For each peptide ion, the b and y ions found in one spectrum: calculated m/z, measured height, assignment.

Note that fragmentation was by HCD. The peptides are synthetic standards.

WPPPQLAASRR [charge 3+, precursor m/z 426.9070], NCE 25
[498.291,999] y9^2
[546.817,544] y10^2
[449.764,115] y8^2
[284.139,52] b2
[175.119,36] y1
[489.289,28] y4
[401.238,8] y7^2
[381.192,5] b3
[898.522,5] y8
[560.326,5] y5
[280.667,2] y5^2
[606.303,2] b5
[337.209,2] y6^2
[418.252,2] y3
[995.574,2] y9
[673.410,2] y6

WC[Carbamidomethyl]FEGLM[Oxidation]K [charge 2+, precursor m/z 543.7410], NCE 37
[294.148,999] y2
[464.254,753] y4
[740.365,482] y6
[593.296,398] y5
[147.113,328] y1
[347.117,314] b2
[900.395,294] y7
[407.232,128] y3
[680.250,10] b5

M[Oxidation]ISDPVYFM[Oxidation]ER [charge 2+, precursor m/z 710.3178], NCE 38
[175.119,999] y1
[261.127,904] b2
[957.450,781] y7
[761.329,446] y5
[348.159,326] b3
[304.162,273] y2
[598.265,252] y4
[1159.509,169] y9
[451.197,168] y3
[463.186,130] b4
[860.397,106] y6
[1072.477,100] y8

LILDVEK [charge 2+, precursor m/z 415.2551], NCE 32
[603.335,999] y5
[375.224,385] y3
[276.155,344] y2
[716.419,299] y6
[490.251,259] y4
[227.175,256] b2
[147.113,250] y1

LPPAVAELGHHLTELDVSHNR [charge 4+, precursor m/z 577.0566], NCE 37
[211.144,999] b2
[513.253,958] y4
[612.321,862] y5
[914.458,559] y16^2
[1183.607,532] y10
[175.119,525] y1
[1070.522,512] y9
[963.993,504] y17^2
[840.432,469] y7
[999.511,418] y18^2
[727.348,399] y6
[660.836,368] y11^2
[1320.666,341] y11
[426.221,326] y3
[289.162,291] y2
[257.130,282] y4^2
[729.366,244] y12^2
[757.877,196] y13^2

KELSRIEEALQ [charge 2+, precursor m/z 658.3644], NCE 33
[147.076,999] y1
[528.788,556] b9^2
[585.330,323] b10^2
[1056.568,291] b9
[260.160,270] y2
[1169.652,259] b10
[1058.584,164] y9
[985.531,130] b8
[493.269,121] b8^2
[1187.627,115] y10
[945.500,66] y8
[856.489,62] b7
[614.362,45] b5
[258.145,32] b2
[428.748,26] b7^2
[371.229,25] b3
[727.446,23] b6
[331.198,19] y3
[460.240,17] y4
[858.468,16] y7
[307.685,6] b5^2

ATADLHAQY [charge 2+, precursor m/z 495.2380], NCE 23
[817.384,999] y7
[173.092,497] b2
[182.081,287] y1
[808.395,267] b8
[746.347,255] y6
[459.719,184] y8^2
[631.320,121] y5
[918.432,91] y8
[404.701,91] b8^2
[409.196,81] y7^2
[518.236,59] y4
[680.336,46] b7
[472.240,42] b5
[609.299,37] b6
[359.156,35] b4
[310.140,23] y2
[381.177,18] y3
[244.129,5] b3

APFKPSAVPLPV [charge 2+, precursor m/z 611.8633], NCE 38
[215.139,999] y2
[798.451,120] b8
[169.097,50] b2
[699.382,46] b7
[444.261,44] b4
[316.166,34] b3
[1008.588,33] b10
[541.313,19] b5
[628.345,16] b6
[328.223,11] y3
[895.504,11] b9
[448.255,9] b9^2
[425.276,8] y4
[399.729,2] b8^2
[118.086,2] y1
[779.466,2] y8